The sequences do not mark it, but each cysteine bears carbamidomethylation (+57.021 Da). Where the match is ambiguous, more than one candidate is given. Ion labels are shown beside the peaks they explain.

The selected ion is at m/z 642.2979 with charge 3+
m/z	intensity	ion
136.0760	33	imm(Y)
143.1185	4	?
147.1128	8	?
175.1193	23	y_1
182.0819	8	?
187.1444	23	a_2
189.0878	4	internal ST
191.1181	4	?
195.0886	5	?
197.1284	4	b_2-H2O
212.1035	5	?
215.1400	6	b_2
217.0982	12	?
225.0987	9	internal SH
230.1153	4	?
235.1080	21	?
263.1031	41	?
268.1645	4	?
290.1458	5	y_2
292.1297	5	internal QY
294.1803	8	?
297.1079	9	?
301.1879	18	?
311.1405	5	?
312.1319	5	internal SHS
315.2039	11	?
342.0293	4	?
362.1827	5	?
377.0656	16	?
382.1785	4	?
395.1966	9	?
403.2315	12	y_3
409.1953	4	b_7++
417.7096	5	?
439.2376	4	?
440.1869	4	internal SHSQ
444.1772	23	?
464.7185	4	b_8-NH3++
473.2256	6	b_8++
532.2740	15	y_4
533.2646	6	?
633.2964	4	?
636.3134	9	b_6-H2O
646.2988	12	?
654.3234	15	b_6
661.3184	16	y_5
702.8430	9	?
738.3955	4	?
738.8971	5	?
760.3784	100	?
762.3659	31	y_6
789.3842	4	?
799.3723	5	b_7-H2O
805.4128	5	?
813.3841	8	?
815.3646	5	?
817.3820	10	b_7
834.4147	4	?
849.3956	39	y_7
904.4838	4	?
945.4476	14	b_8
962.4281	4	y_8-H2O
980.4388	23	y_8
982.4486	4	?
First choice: TISHSQYQMSTEEIDR
Reliability: confident
PTMs: none
Molecular formula: C79H125N23O31S
Precursor mass error: +4.5 ppm
Intensity explained: 44%
Measured neutral mass: 1923.872 Da
Order not fixed by the main ion series: T1-I2, S3-Q6

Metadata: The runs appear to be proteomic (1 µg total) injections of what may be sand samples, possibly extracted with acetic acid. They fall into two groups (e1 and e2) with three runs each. Digest: trypsin. Spectra were acquired by HCD fragmentation.